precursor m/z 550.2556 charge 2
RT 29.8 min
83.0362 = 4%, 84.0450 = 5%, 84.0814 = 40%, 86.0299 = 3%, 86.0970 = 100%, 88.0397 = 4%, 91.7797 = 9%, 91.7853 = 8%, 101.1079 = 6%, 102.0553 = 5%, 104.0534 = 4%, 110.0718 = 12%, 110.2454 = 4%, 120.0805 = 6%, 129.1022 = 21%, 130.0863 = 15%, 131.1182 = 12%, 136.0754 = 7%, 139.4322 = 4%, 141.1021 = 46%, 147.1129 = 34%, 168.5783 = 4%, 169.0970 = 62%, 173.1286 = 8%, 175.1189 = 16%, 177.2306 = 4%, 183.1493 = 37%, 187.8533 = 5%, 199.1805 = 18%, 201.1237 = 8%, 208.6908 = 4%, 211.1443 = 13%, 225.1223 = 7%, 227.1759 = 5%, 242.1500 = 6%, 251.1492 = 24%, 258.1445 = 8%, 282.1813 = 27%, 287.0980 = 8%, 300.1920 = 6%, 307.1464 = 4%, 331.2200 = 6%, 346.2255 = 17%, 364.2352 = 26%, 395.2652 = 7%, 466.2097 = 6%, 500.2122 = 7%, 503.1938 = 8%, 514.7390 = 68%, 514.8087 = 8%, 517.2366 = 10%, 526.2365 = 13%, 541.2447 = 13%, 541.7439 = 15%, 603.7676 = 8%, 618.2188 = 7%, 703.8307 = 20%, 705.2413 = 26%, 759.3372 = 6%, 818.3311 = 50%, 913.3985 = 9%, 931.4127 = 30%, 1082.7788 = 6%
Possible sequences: {"APILSDSSC(cam)K + a sodium ion in place of a proton (+21.982 Da) (site open)": "90%"}
Species: Bos taurus
Measured neutral mass: 1098.497 Da
Peaks accounted for:
83.0362 = 4% ?, 84.0450 = 5% ?, 84.0814 = 40% imm K-NH3, 86.0299 = 3% ?, 86.0970 = 100% imm L/I, 88.0397 = 4% ?, 91.7797 = 9% ?, 91.7853 = 8% ?, 101.1079 = 6% imm K, 102.0553 = 5% ?, 104.0534 = 4% ?, 110.0718 = 12% ?, 110.2454 = 4% ?, 120.0805 = 6% ?, 129.1022 = 21% y1-H2O, 130.0863 = 15% y1-NH3, 131.1182 = 12% ?, 136.0754 = 7% ?, 139.4322 = 4% ?, 141.1021 = 46% a2, 147.1129 = 34% y1, 168.5783 = 4% ?, 169.0970 = 62% b2, 173.1286 = 8% int. LS-CO, 175.1189 = 16% ?, 177.2306 = 4% ?, 183.1493 = 37% int. PI-CO, 187.8533 = 5% ?, 199.1805 = 18% int. IL-CO, 201.1237 = 8% int. LS, 208.6908 = 4% ?, 211.1443 = 13% int. PI, 225.1223 = 7% ?, 227.1759 = 5% int. IL, 242.1500 = 6% ?, 251.1492 = 24% ?, 258.1445 = 8% ?, 282.1813 = 27% b3, 287.0980 = 8% ?, 300.1920 = 6% ?, 307.1464 = 4% y2, 331.2200 = 6% ?, 346.2255 = 17% ?, 364.2352 = 26% ?, 395.2652 = 7% b4, 466.2097 = 6% y8++, 500.2122 = 7% ?, 503.1938 = 8% ?, 514.7390 = 68% y9++, 514.8087 = 8% ?, 517.2366 = 10% ?, 526.2365 = 13% ?, 541.2447 = 13% ?, 541.7439 = 15% prec-NH3++, 603.7676 = 8% ?, 618.2188 = 7% y5, 703.8307 = 20% ?, 705.2413 = 26% y6, 759.3372 = 6% ?, 818.3311 = 50% y7, 913.3985 = 9% y8-H2O, 931.4127 = 30% y8, 1082.7788 = 6% ?

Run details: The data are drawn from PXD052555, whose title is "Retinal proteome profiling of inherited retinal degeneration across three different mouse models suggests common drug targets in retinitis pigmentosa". This one is from Mus musculus. The sample: material: retina; genotype: wild type; health: healthy; time: postnatal day 38; setting: dark rearing to postnatal day 28, then cyclic light rearing for 9 days; sex: male. Digestion protease: trypsin. Precursors were fragmented using HCD; instrument: Q Exactive.